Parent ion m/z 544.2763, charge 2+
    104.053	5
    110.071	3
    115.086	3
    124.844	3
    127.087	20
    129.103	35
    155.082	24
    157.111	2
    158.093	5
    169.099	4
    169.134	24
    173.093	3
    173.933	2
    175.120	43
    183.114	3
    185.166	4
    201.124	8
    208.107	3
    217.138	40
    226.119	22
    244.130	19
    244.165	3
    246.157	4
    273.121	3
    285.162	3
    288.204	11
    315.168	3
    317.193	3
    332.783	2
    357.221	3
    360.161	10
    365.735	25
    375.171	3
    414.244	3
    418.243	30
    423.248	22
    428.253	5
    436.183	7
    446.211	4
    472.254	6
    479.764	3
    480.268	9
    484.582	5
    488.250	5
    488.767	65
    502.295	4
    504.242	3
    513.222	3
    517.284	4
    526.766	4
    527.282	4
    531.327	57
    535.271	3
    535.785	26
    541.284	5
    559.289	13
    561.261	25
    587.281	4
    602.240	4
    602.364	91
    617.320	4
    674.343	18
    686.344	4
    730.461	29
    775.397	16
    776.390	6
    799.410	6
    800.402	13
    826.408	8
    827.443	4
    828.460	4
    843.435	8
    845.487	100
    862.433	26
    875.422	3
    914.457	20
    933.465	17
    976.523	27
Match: GPASTIGEEAR [almost certain]
PTMs: none
Mass error: +6.9 ppm
Matched intensity: 22%
Backbone bonds with an ion: 8 of 10
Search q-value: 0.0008
Source protein: Glyoxylase, beta-lactamase superfamily II (SAMN02745219_02307, A0A1M6IEQ9)
Residues: 190-200
Measured neutral mass: 1086.538 Da
Peptide ends: one end was not made by the enzyme
Order taken from the database: G1-P2
Explained peaks:
- a2, 127.087
- b2, 155.082
- y1-H2O, 157.111
- y1-NH3, 158.093
- y1, 175.120
- b3-H2O, 208.107
- b3, 226.119
- y2, 246.157
- y4, 504.242
- b6, 527.282
- prec-H2O^2, 535.271
- y5, 561.261
- y6, 674.343
- y7, 775.397
- y8, 862.433
- y9, 933.465

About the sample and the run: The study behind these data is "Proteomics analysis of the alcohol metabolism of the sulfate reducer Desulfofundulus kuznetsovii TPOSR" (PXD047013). Source organism: Desulfofundulus sp. TPOSR. Experimental condition: strain: TPOSR (DSM 110707); genome: GCF_011393055.1; material: cells; treatment: lactate (20 mM) as electron donor; time: mid-exponential phase. Cleavage enzyme: trypsin. Fragmentation was carried out by HCD, with Orbitrap Exploris 480 as the instrument.